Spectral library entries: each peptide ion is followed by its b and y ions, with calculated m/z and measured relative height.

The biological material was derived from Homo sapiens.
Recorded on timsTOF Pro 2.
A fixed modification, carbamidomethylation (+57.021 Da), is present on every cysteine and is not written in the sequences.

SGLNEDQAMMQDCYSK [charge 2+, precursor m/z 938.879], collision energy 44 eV
[397.208, 0.613] (y3)|[501.230, 0.270] (b5)|[616.257, 0.788] (b6)|[672.266, 0.723] (y5)|[800.324, 0.664] (y6)|[815.353, 1.000] (b8)|
[931.365, 0.876] (y7)|[1062.405, 0.453] (y8)|[1133.442, 0.292] (y9)|[1376.528, 0.285] (y11)

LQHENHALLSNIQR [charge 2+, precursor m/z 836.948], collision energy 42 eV
[379.209, 0.870] (b3)|[617.337, 0.463] (y5)|[622.294, 0.935] (b5)|[730.421, 1.000] (y6)|[759.353, 0.691] (b6)|[830.390, 0.732] (b7)|
[843.505, 0.431] (y7)|[914.542, 0.659] (y8)|[943.474, 0.293] (b8)|[1051.601, 0.984] (y9)|[1165.644, 0.276] (y10)|[1431.745, 0.545] (y12)

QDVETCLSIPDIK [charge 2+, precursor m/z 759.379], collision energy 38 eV
[260.197, 0.294] (y2)|[343.161, 0.288] (b3)|[375.224, 0.353] (y3)|[472.204, 0.323] (b4)|[472.277, 1.000] (y4)|[573.251, 0.474] (b5)|
[585.361, 0.572] (y5)|[672.393, 0.425] (y6)|[733.282, 0.232] (b6)|[785.477, 0.461] (y7)|[846.366, 0.258] (b7)|[933.398, 0.356] (b8)|
[945.507, 0.297] (y8)|[1046.482, 0.235] (b9)|[1046.555, 0.311] (y9)|[1175.598, 0.294] (y10)|[1274.666, 0.225] (y11)|[1389.693, 0.392] (y12)

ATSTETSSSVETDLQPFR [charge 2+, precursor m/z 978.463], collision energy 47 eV
[419.240, 0.683] (y3)|[490.214, 0.325] (b5)|[547.299, 1.000] (y4)|[591.262, 0.575] (b6)|[660.383, 0.533] (y5)|[775.410, 0.317] (y6)|
[852.358, 0.467] (b9)|[876.457, 0.475] (y7)|[1005.500, 0.475] (y8)|[1104.568, 0.458] (y9)|[1278.632, 0.183] (y11)|[1365.664, 0.075] (y12)

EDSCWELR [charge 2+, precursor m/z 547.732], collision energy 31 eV
[288.203, 0.623] (y2)|[417.246, 1.000] (y3)|[603.325, 0.312] (y4)|[850.388, 0.829] (y6)|[965.415, 0.417] (y7)

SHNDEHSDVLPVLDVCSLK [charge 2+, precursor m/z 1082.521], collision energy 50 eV
[606.328, 1.000] (y5)|[922.329, 0.365] (b8)|[1021.397, 0.962] (b9)|[1030.560, 0.421] (y9)|[1134.481, 0.617] (b10)|[1143.644, 0.748] (y10)|
[1231.534, 0.720] (b11)

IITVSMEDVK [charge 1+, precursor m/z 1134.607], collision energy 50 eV
[227.175, 0.802] (b2)|[514.324, 1.000] (b5)|[708.323, 0.535] (y6)|[807.392, 0.756] (y7)|[908.439, 0.663] (y8)

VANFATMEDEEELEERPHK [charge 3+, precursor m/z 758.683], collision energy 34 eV
[432.224, 0.506] (b4)|[454.751, 0.527] (y7 2+)|[648.315, 0.037] (y10 2+)|[666.368, 0.129] (y5)|[770.350, 1.000] (y12 2+)|[835.870, 0.320] (y13 2+)|
[886.394, 0.523] (y14 2+)|[908.495, 0.129] (y7)|[921.912, 0.423] (y15 2+)|[979.419, 0.261] (b9)|[995.447, 0.477] (y16 2+)|[995.939, 0.531] (b17 2+)|
[1052.468, 0.216] (y17 2+)|[1087.987, 0.303] (y18 2+)

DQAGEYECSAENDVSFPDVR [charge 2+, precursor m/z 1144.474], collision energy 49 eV
[372.151, 0.444] (b4)|[486.267, 0.262] (y4)|[501.194, 0.481] (b5)|[633.336, 1.000] (y5)|[664.257, 0.265] (b6)|[720.367, 0.540] (y6)|
[793.300, 0.185] (b7)|[819.436, 0.161] (y7)|[934.463, 0.333] (y8)|[953.331, 0.241] (b8)|[1048.506, 0.099] (y9)|[1111.400, 0.228] (b10)|
[1177.548, 0.176] (y10)|[1495.648, 0.173] (y13)|[1568.581, 0.312] (b14)